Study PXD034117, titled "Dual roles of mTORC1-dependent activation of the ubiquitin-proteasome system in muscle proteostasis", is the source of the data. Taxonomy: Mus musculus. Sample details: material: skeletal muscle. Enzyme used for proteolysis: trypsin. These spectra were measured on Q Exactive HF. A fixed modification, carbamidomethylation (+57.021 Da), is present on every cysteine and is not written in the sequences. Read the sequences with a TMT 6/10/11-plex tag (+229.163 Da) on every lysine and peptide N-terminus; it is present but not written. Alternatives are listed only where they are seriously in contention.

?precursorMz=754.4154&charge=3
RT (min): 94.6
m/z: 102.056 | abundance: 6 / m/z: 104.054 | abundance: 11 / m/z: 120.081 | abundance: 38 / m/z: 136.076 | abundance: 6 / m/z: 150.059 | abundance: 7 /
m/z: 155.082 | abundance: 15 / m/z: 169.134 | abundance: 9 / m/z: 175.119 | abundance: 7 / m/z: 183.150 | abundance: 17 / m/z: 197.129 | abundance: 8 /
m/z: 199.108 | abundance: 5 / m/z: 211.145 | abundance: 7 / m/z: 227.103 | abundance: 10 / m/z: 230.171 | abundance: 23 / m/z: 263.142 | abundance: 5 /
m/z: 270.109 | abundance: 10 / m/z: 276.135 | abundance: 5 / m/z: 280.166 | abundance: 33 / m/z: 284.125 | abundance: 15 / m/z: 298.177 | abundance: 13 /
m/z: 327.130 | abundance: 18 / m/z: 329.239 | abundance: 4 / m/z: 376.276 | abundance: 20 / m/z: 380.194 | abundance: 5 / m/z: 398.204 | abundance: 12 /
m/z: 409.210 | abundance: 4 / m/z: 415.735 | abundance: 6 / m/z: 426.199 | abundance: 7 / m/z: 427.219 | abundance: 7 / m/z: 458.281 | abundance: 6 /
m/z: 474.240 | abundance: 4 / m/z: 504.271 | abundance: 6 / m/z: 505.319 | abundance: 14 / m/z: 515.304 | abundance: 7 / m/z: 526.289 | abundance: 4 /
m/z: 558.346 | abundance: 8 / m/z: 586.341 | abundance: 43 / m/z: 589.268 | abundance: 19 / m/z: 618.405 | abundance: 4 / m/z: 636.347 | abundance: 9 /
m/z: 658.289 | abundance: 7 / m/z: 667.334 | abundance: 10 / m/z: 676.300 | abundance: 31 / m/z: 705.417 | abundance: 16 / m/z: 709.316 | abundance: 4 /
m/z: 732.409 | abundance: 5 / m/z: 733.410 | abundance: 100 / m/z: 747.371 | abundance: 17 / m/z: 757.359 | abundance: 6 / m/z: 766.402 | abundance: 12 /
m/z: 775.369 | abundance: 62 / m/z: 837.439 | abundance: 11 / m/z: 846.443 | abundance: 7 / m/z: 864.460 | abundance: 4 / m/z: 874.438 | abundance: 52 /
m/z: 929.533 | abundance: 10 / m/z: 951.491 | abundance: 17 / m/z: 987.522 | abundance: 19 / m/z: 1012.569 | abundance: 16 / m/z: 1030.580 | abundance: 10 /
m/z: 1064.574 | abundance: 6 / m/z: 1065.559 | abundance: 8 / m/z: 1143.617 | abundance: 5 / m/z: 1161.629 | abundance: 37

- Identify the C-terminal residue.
  Arginine, i.e. R.

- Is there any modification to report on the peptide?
  None to report.

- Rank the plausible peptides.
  {"EDDSVVLIPLSEVFQVSR": 0.99}

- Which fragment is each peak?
  imm(E) 102.06
imm(F) 120.08
y1 175.12
cleaved tag 230.17
PLS-H2O internal 280.17
PLS internal 298.18
PLSE internal 427.22
b2 474.24
PLSEV internal 526.29
b3 589.27
y5 636.35
b4-H2O 658.29
b4 676.30
a5 747.37
b5-H2O 757.36
b5 775.37
y7-H2O 846.44
y7 864.46
b6 874.44
y8 951.49
b7 987.52
y9 1064.57
y10-H2O 1143.62
y10 1161.63